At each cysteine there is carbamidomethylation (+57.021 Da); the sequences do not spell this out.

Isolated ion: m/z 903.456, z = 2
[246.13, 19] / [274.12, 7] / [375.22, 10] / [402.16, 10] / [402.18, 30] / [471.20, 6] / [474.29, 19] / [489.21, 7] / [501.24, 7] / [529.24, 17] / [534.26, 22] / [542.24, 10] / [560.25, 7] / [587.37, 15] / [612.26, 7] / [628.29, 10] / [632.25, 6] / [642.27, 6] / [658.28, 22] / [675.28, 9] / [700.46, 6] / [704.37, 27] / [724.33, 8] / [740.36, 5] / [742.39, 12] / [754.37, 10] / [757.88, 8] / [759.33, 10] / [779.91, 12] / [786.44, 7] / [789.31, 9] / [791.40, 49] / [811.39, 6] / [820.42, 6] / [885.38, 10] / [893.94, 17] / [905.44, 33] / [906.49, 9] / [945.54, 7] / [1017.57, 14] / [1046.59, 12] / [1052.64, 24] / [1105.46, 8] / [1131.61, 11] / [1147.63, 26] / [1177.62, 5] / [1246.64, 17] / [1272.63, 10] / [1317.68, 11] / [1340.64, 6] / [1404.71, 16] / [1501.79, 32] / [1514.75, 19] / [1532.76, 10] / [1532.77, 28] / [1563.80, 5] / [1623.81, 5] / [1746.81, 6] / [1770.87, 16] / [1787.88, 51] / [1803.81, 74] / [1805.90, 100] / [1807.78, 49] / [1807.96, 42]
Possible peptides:
#1 CIQSADNILSGLSNWK | fairly confident, 90%
Formula: C77H124N22O26S; Calculated mass: 1804.8778 Da; Intensity explained: 33%; Backbone bonds with an ion: 9 of 15; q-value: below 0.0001; Observed mass: 1804.897 Da; Order not shown by the fragments: C1-I2, G11-L12, S13-K16
Assignments: a2 = 246.13, b2 = 274.12, internal-QSAD = 402.16, b3 = 402.18, b4-18 = 471.20, b4 = 489.21, internal-LSNW = 501.24, y4 = 534.26, b5-18 = 542.24, b5 = 560.25, b6 = 675.28, y6 = 704.37, y14-18(2+) = 757.88, b7 = 789.31, y7 = 791.40, b8-17 = 885.38, y9 = 1017.57, y10 = 1131.61, y11 = 1246.64, b12 = 1272.63, y12 = 1317.68, y13 = 1404.71, y14-18 = 1514.75, y14 = 1532.77

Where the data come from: The protease used was trypsin. Acquisition instrument: timsTOF Pro.